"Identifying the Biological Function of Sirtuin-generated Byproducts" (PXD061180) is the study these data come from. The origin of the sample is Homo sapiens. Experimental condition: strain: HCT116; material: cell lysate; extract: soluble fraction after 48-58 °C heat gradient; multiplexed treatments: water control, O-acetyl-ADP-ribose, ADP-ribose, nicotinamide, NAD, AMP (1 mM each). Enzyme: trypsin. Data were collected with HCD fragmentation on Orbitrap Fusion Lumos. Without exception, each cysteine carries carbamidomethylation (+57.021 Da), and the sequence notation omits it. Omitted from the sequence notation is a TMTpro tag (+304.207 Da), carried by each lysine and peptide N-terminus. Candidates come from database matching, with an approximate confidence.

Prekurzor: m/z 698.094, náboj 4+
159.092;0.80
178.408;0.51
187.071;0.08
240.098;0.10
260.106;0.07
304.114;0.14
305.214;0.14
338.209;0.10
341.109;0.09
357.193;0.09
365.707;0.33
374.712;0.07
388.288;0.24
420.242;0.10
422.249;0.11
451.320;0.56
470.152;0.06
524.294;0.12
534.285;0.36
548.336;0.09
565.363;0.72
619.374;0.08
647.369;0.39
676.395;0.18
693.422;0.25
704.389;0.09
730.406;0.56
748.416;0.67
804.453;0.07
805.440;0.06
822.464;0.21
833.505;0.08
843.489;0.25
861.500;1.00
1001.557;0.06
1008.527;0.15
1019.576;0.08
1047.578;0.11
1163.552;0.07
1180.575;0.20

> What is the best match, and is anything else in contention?
- DNLTLWTSDMQGDGEEQNK 0.99

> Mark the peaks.
y1 (451.320), y2 (565.363), y3 (693.422), y4 (822.464), y6 (1008.527), y8 (1180.575), b1 (420.242), b2 (534.285), b3 (647.369), b4 (748.416), b5 (861.500), b6 (1047.578), y2-NH3 (548.336), y3-NH3 (676.395), y4-H2O (804.453), y4-NH3 (805.440), y8-NH3 (1163.552), b4-H2O (730.406), b5-H2O (843.489), a3 (619.374), a5 (833.505), int GE (187.071), int MQ (260.106), int TSD (304.114), imm. W (159.092), intact tag (305.214)

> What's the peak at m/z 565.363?
m/z 565.363 is assigned as y2, that is, the last 2 residues (NK), charge 1+.

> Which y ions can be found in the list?
y1, y2, y3, y4, y6 and y8.